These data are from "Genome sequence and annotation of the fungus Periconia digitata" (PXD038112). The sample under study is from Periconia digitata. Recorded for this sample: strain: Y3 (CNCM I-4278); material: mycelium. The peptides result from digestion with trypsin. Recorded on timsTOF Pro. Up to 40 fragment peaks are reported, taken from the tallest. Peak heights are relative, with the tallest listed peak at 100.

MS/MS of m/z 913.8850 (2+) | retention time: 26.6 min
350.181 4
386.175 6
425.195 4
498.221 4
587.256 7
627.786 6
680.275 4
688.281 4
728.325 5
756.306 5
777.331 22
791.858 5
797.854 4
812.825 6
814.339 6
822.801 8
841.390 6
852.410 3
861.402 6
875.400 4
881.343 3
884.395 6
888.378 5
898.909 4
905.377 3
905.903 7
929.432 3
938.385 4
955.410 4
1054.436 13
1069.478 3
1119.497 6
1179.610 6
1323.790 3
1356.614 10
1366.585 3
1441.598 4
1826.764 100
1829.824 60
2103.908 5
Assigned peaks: 680.275 (y6+), 777.331 (y7+ +P), 1054.436 (y9+ +NY), 1441.598 (y12+ +NSW), 814.339 (y13++ +W), 386.175 (b3+ +AQW), 587.256 (b5+ +NS), 756.306 (b6-NH3+), 905.377 (precursor-NH3++), 1826.764 (precursor+)
Candidates:
* AQWNSWNYPSEDSSR, 0.90
PTMs: none | Share of listed intensity explained: 46% | Cleavages seen: 6 of 14 | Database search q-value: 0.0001 | Protein match: LysM domain-containing protein (PDIGIT_LOCUS1246, A0A9W4XK95) | Position in protein: 166-180 | Organism: Periconia digitata | Order not shown by the fragments: A1-Q2, N4-S5, N7-Y8, S10-R15